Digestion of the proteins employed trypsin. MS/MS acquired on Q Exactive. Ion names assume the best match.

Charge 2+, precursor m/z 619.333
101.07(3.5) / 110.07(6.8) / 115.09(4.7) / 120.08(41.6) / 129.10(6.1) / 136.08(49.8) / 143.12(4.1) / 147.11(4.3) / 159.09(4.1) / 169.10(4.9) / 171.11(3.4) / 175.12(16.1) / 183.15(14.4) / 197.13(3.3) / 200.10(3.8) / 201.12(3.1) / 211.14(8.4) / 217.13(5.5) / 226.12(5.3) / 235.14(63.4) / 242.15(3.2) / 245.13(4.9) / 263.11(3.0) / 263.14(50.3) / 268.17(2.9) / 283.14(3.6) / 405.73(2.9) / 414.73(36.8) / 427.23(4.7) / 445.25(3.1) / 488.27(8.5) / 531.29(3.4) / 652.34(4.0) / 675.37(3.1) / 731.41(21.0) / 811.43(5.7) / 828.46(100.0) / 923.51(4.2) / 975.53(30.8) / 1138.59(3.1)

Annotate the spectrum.
immonium F at 120.08, immonium Y at 136.08, y1 at 175.12, int. PL-28 at 183.15, int. LS at 201.12, int. PL at 211.14, a2 at 235.14, b2-18 at 245.13, b2 at 263.14, y7-18^2 at 405.73, y7^2 at 414.73, int. FPLS at 445.25, y8^2 at 488.27, y4 at 531.29, y6 at 731.41, y7-17 at 811.43, y7 at 828.46, y8 at 975.53, y9 at 1138.59

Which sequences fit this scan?
VYFPLSNLER
Estimated confidence: confident
Not ruled out: nothing close

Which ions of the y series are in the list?
y1, y4, y6, y7, y8 and y9.

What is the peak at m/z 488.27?
The signal at m/z 488.27 corresponds to y8^2, namely the last 8 residues (FPLSNLER), charge 2+.